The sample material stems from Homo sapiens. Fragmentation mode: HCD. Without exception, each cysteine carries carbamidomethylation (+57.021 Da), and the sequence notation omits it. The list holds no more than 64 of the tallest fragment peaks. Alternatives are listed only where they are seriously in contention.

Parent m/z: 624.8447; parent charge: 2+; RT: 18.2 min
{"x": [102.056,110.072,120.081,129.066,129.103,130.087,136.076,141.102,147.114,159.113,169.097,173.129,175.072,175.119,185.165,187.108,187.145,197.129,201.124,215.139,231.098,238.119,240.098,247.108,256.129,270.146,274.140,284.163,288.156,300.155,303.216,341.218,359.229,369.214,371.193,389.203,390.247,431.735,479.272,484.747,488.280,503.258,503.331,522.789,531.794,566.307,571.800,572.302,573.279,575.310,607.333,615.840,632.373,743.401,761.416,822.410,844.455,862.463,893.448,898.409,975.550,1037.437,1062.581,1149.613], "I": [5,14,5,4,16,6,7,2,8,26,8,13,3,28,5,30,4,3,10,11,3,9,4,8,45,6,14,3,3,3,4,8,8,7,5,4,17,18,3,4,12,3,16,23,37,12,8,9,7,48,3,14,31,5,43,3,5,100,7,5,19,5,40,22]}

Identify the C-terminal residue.
R, that is, arginine.

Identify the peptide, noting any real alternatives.
VSSLTEEISKR (prob. 0.99)

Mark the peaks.
862.463 y7; 575.310 y10++; 256.129 b3-H2O; 761.416 y6; 1062.581 y9; 531.794 y9++; 632.373 y5; 187.108 b2; 175.119 y1; 159.113 a2; 522.789 y9-H2O++; 1149.613 y10; 975.550 y8; 431.735 y7++; 390.247 y3; 503.331 y4; 274.140 b3; 615.840 p-H2O++; 173.129 SL-CO internal; 566.307 y10-H2O++; 215.139 LT internal; 201.124 SL internal; 169.097 b2-H2O; 369.214 b4-H2O; 270.146 SSL-H2O internal; 844.455 y7-H2O; 743.401 y6-H2O; 102.056 Imm-E; 303.216 y2; 389.203 SSLT internal; 187.145 LT-CO internal; 231.098 TE internal; 197.129 LT-H2O internal; 288.156 SSL internal; 479.272 y8-H2O++; 175.072 SS internal

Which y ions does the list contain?
y1, y2, y3, y4, y5, y6, y7, y8, y9 and y10.

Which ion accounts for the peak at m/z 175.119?
The signal at m/z 175.119 is annotated y1: the last residue (R), charge 1+.